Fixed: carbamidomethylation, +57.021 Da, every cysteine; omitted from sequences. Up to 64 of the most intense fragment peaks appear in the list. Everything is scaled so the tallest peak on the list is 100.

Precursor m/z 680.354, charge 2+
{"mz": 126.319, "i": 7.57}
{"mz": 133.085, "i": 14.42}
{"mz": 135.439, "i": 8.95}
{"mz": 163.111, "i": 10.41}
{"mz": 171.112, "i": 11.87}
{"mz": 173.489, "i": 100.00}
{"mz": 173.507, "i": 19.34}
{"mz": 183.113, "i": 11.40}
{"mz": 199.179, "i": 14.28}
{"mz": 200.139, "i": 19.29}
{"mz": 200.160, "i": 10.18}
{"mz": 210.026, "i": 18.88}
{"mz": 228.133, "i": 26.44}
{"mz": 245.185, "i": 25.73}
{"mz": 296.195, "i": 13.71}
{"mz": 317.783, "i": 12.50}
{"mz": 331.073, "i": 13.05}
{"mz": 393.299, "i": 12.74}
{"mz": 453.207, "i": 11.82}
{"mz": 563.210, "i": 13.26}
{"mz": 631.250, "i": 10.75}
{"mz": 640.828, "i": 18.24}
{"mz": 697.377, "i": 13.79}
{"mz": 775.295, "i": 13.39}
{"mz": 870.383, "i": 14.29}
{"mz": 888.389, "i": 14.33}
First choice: GLGTDEDSILNLL
Assignment confidence: very likely
Modifications: none
Elemental formula: C58H98N14O23
Calculated monoisotopic mass: 1358.6929 Da
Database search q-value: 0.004
Taxon: Mus musculus
Observed mass: 1358.693 Da
Order taken from the database: G1-L2, T4-I9, L10-N11
Assigned peaks: y2 245.19 | b2 171.11 | b3 228.13 | b9 888.39 | b9-H2O 870.38 | a3 200.14

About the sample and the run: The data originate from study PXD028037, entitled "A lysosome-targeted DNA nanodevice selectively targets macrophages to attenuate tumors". The analysed material came from Mus musculus. Enzyme: trypsin. Instrument used: Orbitrap Fusion Lumos. Fragmentation used: HCD.